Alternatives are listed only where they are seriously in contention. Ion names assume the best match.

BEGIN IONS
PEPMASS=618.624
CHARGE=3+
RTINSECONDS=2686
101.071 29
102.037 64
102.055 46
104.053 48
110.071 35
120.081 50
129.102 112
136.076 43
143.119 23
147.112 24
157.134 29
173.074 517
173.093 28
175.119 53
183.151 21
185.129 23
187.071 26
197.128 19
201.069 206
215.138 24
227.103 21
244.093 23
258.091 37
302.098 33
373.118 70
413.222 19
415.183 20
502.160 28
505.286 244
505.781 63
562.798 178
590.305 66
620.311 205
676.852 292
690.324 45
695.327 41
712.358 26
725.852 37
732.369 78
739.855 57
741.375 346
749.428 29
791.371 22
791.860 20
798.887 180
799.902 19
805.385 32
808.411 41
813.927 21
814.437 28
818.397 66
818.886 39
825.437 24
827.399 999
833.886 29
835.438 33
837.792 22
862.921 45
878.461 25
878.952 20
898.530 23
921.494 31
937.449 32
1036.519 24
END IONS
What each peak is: 175.12 [y1 +R]; 712.36 [y5]; 825.44 [y6 +I]; 413.22 [y6^2]; 505.29 [y8^2 +AI]; 562.80 [y9^2 +D]; 620.31 [y10^2 +D]; 676.85 [y11^2 +L]; 741.38 [y12^2 +E]; 798.89 [y13^2 +D]; 827.40 [y14^2 +G]; 862.92 [y15^2 +A]; 201.07 [b2 +[Delta:H(2)C(2)]-CA]; 258.09 [b3 +G]; 373.12 [b4 +D]; 502.16 [b5 +E]; 695.33 [y5-NH3]; 808.41 [y6-NH3]; 921.49 [y7-NH3]; 732.37 [y12-H2O^2]; 818.40 [y14-H2O^2]; 818.89 [y14-NH3^2]; 102.04 [a1]; 173.07 [a2]; 157.13 [internal AI-CO]; 185.13 [internal AI]; 187.07 [internal DA]; 244.09 [internal AGD]; 302.10 [internal GDE]; 415.18 [internal GDEL]; 102.06 [Imm-E]; 104.05 [Imm-M]; 136.08 [Imm-Y]
Rank 1: [Delta:H(2)C(2)]-CAGDELDDAIISYMRR (prob. 90%)
PTMs: an acetaldehyde adduct on the N-terminus | Theoretical neutral mass: 1852.8448 Da | Intensity explained: 80% | Bonds covered: 11 of 15 | Source protein: Cell shape-determining protein MreB (mreB, B2UP08) | Species: Akkermansia muciniphila | Residues the ladder does not order: A9-I10, S12-R15

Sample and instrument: The analysed material came from Akkermansia muciniphila ATCC BAA-835. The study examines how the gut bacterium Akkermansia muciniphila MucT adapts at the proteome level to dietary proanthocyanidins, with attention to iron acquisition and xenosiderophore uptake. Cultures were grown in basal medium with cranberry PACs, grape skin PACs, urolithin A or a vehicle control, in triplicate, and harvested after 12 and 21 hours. Experimental condition: strain: MucT (ATCC BAA-835); material: cells; medium: basal medium; treatment: vehicle control; time: 21 h. The digestion used trypsin. Mass spectrometer Orbitrap Exploris 480, fragmentation HCD.